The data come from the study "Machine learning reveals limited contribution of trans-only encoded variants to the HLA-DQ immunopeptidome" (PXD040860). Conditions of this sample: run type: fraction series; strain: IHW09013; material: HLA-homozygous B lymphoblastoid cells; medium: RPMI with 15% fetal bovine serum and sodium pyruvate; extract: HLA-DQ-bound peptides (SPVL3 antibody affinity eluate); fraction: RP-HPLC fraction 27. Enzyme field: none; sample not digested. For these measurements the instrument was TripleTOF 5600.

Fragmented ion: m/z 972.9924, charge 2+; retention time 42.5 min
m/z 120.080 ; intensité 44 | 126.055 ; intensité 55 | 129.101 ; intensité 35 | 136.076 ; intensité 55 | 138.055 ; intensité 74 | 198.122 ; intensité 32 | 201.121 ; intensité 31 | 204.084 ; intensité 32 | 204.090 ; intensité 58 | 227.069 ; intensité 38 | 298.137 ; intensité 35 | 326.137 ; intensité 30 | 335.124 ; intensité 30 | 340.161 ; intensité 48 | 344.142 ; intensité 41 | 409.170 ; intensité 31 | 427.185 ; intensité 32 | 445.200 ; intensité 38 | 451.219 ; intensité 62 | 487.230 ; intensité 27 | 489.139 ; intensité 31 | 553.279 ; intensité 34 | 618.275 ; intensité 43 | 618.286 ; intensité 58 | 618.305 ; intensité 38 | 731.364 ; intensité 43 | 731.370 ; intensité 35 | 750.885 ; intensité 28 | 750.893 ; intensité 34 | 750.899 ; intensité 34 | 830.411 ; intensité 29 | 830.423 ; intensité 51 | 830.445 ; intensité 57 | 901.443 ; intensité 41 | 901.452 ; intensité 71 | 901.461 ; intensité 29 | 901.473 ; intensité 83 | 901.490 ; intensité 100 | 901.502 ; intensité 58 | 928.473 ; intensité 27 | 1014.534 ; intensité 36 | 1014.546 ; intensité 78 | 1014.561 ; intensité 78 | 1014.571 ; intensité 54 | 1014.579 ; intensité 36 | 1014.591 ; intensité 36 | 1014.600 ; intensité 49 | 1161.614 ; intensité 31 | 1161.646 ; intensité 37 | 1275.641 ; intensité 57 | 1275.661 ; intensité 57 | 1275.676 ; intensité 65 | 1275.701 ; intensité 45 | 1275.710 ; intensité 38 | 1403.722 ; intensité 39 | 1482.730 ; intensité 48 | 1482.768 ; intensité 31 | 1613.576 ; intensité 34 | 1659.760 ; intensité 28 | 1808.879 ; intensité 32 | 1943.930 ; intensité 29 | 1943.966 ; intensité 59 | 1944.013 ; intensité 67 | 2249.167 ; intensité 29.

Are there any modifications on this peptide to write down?
Negative.

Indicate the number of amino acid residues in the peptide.
The peptide is 18 residues long.

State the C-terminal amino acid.
That is alanine (A).

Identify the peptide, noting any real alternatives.
1. EDVTPQNFLAVLRGDAEA, firm, 99%

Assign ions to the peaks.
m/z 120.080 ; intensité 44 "F immonium" | 126.055 ; intensité 55 "?" | 129.101 ; intensité 35 "?" | 136.076 ; intensité 55 "?" | 138.055 ; intensité 74 "?" | 198.122 ; intensité 32 "?" | 201.121 ; intensité 31 "?" | 204.084 ; intensité 32 "?" | 204.090 ; intensité 58 "?" | 227.069 ; intensité 38 "b2-H2O" | 298.137 ; intensité 35 "?" | 326.137 ; intensité 30 "b3-H2O" | 335.124 ; intensité 30 "?" | 340.161 ; intensité 48 "PQN internal" | 344.142 ; intensité 41 "b3" | 409.170 ; intensité 31 "?" | 427.185 ; intensité 32 "b4-H2O" | 445.200 ; intensité 38 "b4" | 451.219 ; intensité 62 "?" | 487.230 ; intensité 27 "PQNF internal" | 489.139 ; intensité 31 "?" | 553.279 ; intensité 34 "?" | 618.275 ; intensité 43 "?" | 618.286 ; intensité 58 "y6" | 618.305 ; intensité 38 "?" | 731.364 ; intensité 43 "?" | 731.370 ; intensité 35 "y7" | 750.885 ; intensité 28 "?" | 750.893 ; intensité 34 "y14^2" | 750.899 ; intensité 34 "?" | 830.411 ; intensité 29 "?" | 830.423 ; intensité 51 "?" | 830.445 ; intensité 57 "y8" | 901.443 ; intensité 41 "?" | 901.452 ; intensité 71 "?" | 901.461 ; intensité 29 "?" | 901.473 ; intensité 83 "y9" | 901.490 ; intensité 100 "?" | 901.502 ; intensité 58 "?" | 928.473 ; intensité 27 "b17^2" | 1014.534 ; intensité 36 "?" | 1014.546 ; intensité 78 "?" | 1014.561 ; intensité 78 "y10" | 1014.571 ; intensité 54 "?" | 1014.579 ; intensité 36 "?" | 1014.591 ; intensité 36 "?" | 1014.600 ; intensité 49 "?" | 1161.614 ; intensité 31 "y11" | 1161.646 ; intensité 37 "?" | 1275.641 ; intensité 57 "?" | 1275.661 ; intensité 57 "?" | 1275.676 ; intensité 65 "y12" | 1275.701 ; intensité 45 "?" | 1275.710 ; intensité 38 "?" | 1403.722 ; intensité 39 "y13" | 1482.730 ; intensité 48 "?" | 1482.768 ; intensité 31 "y14-H2O" | 1613.576 ; intensité 34 "?" | 1659.760 ; intensité 28 "?" | 1808.879 ; intensité 32 "?" | 1943.930 ; intensité 29 "?" | 1943.966 ; intensité 59 "?" | 1944.013 ; intensité 67 "?" | 2249.167 ; intensité 29 "?".

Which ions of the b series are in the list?
b3, b4 and b17.

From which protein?
Legumain (LGMN, Q99538), residues 106 to 123.